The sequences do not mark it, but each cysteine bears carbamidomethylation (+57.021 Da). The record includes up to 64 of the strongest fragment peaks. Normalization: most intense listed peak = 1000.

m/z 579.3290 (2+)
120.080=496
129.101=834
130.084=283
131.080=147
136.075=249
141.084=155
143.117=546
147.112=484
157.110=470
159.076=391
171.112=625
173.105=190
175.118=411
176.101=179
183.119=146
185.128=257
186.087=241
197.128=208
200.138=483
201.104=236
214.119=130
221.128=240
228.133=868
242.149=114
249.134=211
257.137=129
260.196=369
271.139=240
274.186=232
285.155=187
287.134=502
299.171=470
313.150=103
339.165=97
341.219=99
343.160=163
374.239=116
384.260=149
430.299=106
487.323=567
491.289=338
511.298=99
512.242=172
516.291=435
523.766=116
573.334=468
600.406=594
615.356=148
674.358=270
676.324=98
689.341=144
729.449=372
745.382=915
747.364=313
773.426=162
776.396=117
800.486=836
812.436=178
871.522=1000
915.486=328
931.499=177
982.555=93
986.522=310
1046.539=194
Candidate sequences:
1. TGQAAELGGLLK 0.99
Mods: none | Elemental formula: C50H88N14O17 | Calculated mass: 1156.6452 Da | Bond coverage: 9 of 11
Assignments:
- y1-H2O, 129.10
- y1-NH3, 130.08
- a2, 131.08
- y1, 147.11
- b2, 159.08
- int(LGG), 228.13
- y2, 260.20
- int(QAA), 271.14
- b3, 287.13
- int(LGGL), 341.22
- y4, 430.30
- y5, 487.32
- y10-H2O++, 491.29
- y6, 600.41
- y7, 729.45
- y8, 800.49
- y9, 871.52
- y10-NH3, 982.56

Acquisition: The biological material was derived from Homo sapiens. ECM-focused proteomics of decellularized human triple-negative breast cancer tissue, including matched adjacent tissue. Digested with trypsin. The mass spectrometer used for acquisition was Q Exactive.